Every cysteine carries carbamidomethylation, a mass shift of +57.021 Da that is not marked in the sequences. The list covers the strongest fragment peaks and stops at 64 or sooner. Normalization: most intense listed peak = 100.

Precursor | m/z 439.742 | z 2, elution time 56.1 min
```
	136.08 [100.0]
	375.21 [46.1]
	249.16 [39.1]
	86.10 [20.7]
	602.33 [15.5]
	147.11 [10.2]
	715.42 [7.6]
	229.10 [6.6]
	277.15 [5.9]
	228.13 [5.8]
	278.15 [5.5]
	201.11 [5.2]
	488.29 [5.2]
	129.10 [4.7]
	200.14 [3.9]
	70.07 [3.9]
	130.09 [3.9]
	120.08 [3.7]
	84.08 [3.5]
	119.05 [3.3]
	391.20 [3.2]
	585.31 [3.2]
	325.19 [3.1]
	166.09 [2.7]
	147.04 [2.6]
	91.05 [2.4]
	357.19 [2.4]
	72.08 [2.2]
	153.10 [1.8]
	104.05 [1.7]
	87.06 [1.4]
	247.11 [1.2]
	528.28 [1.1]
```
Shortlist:
- YLNLPMK (prob. 99%)
Intensity explained: 94%
Bonds covered: 6 of 6
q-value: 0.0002
Protein match: Aminopeptidase (pepC, D8DUW6)
Taxon: Segatella baroniae
Precursor neutral mass: 877.469 Da
Stretches of unproven order: none
Annotated peaks: 70.07 (imm P); 84.08 (imm K-NH3); 86.10 (imm L/I); 87.06 (imm N); 104.05 (imm M); 129.10 (y1-H2O); 130.09 (y1-NH3); 136.08 (imm Y); 147.11 (y1); 200.14 (int LN-CO); 201.11 (int PM-CO); 228.13 (int LN); 229.10 (int PM); 249.16 (a2); 277.15 (b2); 278.15 (y2); 325.19 (int NLP); 357.19 (y3-H2O); 375.21 (y3); 391.20 (b3); 488.29 (y4); 585.31 (y5-NH3); 602.33 (y5); 715.42 (y6)

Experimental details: The biological source of the sample is Segatella baroniae B14. The peptides come from proteins digested with trypsin. Instrument: Q Exactive HF (fragmentation by HCD).